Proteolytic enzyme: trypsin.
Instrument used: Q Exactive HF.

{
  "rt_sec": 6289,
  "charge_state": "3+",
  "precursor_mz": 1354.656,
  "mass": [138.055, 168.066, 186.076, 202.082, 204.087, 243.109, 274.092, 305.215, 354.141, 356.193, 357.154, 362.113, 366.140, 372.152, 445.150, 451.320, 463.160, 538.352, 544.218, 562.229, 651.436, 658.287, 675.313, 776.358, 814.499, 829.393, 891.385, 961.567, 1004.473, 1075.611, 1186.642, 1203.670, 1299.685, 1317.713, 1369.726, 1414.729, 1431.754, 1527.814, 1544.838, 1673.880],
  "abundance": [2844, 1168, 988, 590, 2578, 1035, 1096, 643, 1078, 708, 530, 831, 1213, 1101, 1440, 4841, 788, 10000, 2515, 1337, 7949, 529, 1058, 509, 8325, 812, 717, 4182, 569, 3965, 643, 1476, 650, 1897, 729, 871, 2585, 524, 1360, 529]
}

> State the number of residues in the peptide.
Residue count: 32.

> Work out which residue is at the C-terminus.
K (lysine).

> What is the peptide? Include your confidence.
NSC[Carbamidomethyl]TVITDLEEQLNQLTEDNAELNNQNFYLSK[TMTpro] (0.99)

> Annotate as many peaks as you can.
202.082: b2+, 243.109: internal-NQ, 305.215: tag ion, 356.193: internal-QLN, 357.154: internal-NNQ, 362.113: b3+, 445.150: b4-H2O+, 451.320: y1+, 463.160: b4+, 538.352: y2+, 544.218: b5-H2O+, 562.229: b5+, 651.436: y3+, 658.287: b6-NH3+, 675.313: b6+, 776.358: b7+, 814.499: y4+, 891.385: b8+, 961.567: y5+, 1004.473: b9+, 1075.611: y6+, 1186.642: y7-NH3+, 1203.670: y7+, 1317.713: y8+, 1414.729: y9-NH3+, 1431.754: y9+, 1527.814: y10-NH3+, 1544.838: y10+, 1673.880: y11+

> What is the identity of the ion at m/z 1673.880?
The peak at m/z 1673.880 is y11+: the last 11 residues (ELNNQNFYLSK), charge 1+.